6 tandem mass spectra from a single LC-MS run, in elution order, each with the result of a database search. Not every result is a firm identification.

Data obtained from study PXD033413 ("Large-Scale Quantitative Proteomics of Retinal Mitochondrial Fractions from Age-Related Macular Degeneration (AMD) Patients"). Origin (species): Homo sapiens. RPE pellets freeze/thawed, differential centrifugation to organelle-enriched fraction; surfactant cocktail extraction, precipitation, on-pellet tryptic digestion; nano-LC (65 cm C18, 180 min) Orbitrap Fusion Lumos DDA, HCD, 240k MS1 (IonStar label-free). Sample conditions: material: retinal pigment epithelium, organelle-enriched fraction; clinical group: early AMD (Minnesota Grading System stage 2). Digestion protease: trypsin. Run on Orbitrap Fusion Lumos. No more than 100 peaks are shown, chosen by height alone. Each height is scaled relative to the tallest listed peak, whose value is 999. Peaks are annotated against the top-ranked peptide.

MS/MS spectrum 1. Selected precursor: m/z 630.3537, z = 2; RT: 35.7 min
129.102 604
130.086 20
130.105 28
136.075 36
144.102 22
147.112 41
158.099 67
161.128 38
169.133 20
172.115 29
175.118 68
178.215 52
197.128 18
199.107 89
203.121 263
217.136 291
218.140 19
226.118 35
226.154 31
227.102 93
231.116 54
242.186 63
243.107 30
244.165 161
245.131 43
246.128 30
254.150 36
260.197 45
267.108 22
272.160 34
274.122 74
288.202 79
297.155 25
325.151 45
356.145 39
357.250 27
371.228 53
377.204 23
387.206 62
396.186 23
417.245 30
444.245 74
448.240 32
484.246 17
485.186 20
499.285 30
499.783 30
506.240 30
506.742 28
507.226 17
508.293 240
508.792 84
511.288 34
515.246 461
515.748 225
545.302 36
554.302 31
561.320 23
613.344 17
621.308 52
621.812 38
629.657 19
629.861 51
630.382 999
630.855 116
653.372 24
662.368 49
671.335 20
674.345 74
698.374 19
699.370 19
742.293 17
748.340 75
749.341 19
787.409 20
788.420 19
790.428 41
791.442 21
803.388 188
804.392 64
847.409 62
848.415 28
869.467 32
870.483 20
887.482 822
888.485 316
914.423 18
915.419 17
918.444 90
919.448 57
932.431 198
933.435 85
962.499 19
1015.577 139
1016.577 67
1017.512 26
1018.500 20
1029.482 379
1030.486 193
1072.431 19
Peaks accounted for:
y1: 147.11
y3: 377.20
y4: 448.24
y5: 561.32
y6: 662.37
y7: 790.43
y8: 887.48
y8 2+: 444.25
y9: 1015.58
y9 2+: 508.29
b2: 245.13
y1-H2O: 129.10
y1-NH3: 130.09
y2-H2O: 272.16
y7-NH3 2+: 387.21
y8-H2O: 869.47
y9-H2O 2+: 499.29
y9-NH3 2+: 499.78
a2: 217.14
PQTLA internal: 511.29
y1-H2O isotope: 130.11
a2 isotope: 218.14
y9 2+ isotope: 508.79
y8 isotope: 888.49
y9 isotope: 1016.58
Possible identities:
* MIKPQTLASE(+14.02)K [90%]
Mods: methylation on E10
Neutral mass: 1258.693 Da
Residues the ladder does not order: M1-I2, S9-E10

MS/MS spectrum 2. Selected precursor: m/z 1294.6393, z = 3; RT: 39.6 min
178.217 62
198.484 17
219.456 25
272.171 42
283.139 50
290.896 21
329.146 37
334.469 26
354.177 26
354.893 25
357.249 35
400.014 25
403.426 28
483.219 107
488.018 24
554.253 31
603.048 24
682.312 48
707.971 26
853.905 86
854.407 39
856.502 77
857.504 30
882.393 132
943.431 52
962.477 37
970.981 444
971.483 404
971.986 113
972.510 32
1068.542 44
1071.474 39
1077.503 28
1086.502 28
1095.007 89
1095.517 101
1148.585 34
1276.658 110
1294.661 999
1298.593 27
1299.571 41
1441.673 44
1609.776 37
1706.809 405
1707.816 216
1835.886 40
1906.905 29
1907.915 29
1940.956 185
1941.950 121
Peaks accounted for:
y2: 272.17
y9: 943.43
y10: 1071.47
y12: 1299.57
y14: 1441.67
y16: 1609.78
y17: 1706.81
y17 2+: 853.91
y18: 1835.89
y19: 1906.91
y22 2+: 1095.01
y22-NH3 2+: 1086.50
PGQ internal: 283.14
AQE internal: 329.15
APGQ internal: 354.18
PGQAE internal: 483.22
y17 2+ isotope: 854.41
y22 2+ isotope: 1095.52
y17 isotope: 1707.82
y19 isotope: 1907.92
Possible identities:
* LGVQVREELLRAQEAPGQAEPPAAAEVQGAGNENEPR with an M+1 precursor [30%]
* LGVQVREELLRAQ(+0.98)EAPGQAEPPAAAEVQGAGNENEPR [30%]
* LGVQ(+0.98)VREELLRAQEAPGQAEPPAAAEVQGAGNENEPR [25%]
* anything else [15%]
Neutral mass: 3880.896 Da (M+1 peak)

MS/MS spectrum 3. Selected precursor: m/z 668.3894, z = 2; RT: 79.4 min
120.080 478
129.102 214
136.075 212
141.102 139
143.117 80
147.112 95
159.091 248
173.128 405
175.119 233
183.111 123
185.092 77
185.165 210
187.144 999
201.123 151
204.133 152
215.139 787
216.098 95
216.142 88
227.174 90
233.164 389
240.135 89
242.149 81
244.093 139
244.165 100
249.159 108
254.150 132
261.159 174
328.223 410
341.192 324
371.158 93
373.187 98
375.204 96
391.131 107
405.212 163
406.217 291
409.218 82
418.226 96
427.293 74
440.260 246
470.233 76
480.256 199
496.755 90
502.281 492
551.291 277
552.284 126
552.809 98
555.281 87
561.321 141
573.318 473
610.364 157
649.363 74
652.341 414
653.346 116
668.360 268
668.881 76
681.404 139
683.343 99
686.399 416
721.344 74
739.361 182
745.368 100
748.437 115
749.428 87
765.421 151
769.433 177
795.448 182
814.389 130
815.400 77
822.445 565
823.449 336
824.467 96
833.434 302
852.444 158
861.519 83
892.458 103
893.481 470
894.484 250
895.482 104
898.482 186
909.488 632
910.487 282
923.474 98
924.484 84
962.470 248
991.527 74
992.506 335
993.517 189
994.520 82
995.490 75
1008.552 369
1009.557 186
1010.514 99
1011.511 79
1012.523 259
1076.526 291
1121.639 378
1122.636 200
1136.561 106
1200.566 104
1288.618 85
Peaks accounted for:
y1: 147.11
y2: 204.13
y3: 341.19
y4: 440.26
y6: 610.36
y7: 681.40
y8: 795.45
y9: 909.49
y10: 1008.55
y11: 1121.64
y11 2+: 561.32
b2: 215.14
b3: 328.22
b4: 427.29
y1-H2O: 129.10
y9-NH3: 892.46
y10-NH3: 991.53
y11-NH3 2+: 552.81
a2: 187.14
AAV internal: 242.15
b2 isotope: 216.14
y9 isotope: 910.49
y10 isotope: 1009.56
y11 isotope: 1122.64
Possible identities:
* TILVNNAAVVHGK [99%]
Mods: none
Neutral mass: 1334.764 Da
Residues the ladder does not order: T1-I2, A8-V9

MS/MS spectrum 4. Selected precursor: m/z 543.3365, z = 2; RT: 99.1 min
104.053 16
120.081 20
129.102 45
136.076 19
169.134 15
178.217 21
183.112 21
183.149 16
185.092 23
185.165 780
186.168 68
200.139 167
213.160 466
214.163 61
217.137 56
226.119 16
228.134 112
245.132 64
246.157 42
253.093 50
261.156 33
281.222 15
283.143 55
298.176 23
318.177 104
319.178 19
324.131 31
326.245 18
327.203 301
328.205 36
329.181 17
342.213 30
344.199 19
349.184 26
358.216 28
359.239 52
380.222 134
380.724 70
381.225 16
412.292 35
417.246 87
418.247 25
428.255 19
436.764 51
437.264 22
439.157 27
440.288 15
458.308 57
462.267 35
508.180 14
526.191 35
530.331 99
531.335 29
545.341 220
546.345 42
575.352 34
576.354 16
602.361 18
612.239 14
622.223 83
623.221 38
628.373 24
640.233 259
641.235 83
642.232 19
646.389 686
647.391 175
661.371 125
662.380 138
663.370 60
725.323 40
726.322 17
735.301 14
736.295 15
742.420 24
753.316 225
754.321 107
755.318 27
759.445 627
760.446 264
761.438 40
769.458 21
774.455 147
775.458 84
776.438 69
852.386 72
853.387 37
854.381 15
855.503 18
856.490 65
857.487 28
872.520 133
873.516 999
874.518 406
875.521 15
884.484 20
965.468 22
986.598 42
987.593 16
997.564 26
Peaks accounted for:
y2: 246.16
y3: 359.24
y4: 458.31
y5: 545.34
y6: 646.39
y8: 873.52
y9: 986.60
b2: 213.16
b3: 327.20
b4: 440.29
b6: 628.37
y3-NH3: 342.21
y8-H2O: 855.50
y8-NH3: 856.49
y8-H2O 2+: 428.26
a2: 185.17
a4: 412.29
IN-CO internal: 200.14
IN internal: 228.13
NIT internal: 329.18
a2 isotope: 186.17
b2 isotope: 214.16
b3 isotope: 328.21
y5 isotope: 546.35
y6 isotope: 647.39
y8-NH3 isotope: 857.49
y8 isotope: 874.52
y8 2nd isotope: 875.52
y9 isotope: 987.59
Possible identities:
* VINITSVLGR(+14.02) [70%]
* anything else [30%]
Neutral mass: 1084.658 Da

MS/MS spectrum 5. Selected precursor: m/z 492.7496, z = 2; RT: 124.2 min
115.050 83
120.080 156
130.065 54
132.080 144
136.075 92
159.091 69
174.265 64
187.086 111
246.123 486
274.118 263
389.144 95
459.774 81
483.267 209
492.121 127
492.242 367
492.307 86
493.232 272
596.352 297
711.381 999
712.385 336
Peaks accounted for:
y3: 483.27
y4: 596.35
y5: 711.38
b2: 274.12
b3: 389.14
a2: 246.12
Imm-F: 120.08
Imm-W: 159.09
y5 isotope: 712.39
Possible identities:
* SWDIFFR(+14.02) [85%]
* anything else [15%]
Mods: methylation on R7
Neutral mass: 983.485 Da
Residues the ladder does not order: S1-W2, F5-R7

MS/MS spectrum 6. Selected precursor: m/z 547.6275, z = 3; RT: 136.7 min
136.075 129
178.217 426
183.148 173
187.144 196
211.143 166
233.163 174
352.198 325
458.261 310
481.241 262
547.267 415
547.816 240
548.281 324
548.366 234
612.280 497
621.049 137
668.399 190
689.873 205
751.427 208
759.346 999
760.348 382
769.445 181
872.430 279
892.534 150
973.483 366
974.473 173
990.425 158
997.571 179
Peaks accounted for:
y2: 352.20
y3: 481.24
y4: 612.28
y5: 759.35
y6: 872.43
y7: 973.48
b4: 458.26
b6: 668.40
b7: 769.45
b7-H2O: 751.43
PI-CO internal: 183.15
PI internal: 211.14
Imm-Y: 136.08
y5 isotope: 760.35
Possible identities:
* DKLTPITIFMEYR(+14.02) [70%]
* DKLTPITIFME(+14.02)YR [15%]
Neutral mass: 1639.861 Da